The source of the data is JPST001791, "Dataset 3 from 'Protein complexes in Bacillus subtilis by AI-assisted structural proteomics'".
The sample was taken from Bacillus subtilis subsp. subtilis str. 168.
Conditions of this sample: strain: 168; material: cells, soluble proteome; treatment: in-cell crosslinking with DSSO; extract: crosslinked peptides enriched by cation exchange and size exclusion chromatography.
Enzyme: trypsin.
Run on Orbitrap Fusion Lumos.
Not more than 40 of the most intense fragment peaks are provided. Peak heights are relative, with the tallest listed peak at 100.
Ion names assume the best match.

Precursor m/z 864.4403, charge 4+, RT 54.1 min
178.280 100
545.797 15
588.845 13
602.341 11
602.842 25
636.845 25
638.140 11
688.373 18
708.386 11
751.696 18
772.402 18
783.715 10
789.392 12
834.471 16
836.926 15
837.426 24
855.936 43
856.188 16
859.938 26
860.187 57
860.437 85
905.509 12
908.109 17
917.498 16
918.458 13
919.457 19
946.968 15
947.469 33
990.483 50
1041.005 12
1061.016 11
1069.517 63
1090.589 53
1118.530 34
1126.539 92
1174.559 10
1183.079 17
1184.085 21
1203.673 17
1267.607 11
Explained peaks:
917.498,y9
636.845,y13^2
772.402,y16^2 +EAA
836.926,y17^2 +E
918.458,y18^2 +Y
946.968,y19^2 +G
990.483,y20^2 +S
1041.005,y21^2 +T
1069.517,y22^2 +G
1126.539,y23^2 +N
1183.079,y24^2 +I
908.109,y28^3
834.471,b7
905.509,b8 +A
1090.589,b10 +GQ
545.797,b10^2
1203.673,b11 +I
602.341,b11^2
1174.559,y24-17^2
947.469,b18-18^2
859.938,p-18^4
860.187,p-17^4
837.426,y17^2 13C
860.437,p-17^4 13C
Top hit: KITNLYTAGQINGTSGYEEAAGQGIMAGINAGRK
ID confidence: 90%
Next best: n/a
Molecular formula: C147H240N44O50S; Bonds covered: 14 of 33; Stretches of unproven order: K1-Y6, G9-Q10, E19-A21, G22-I25, M26-K34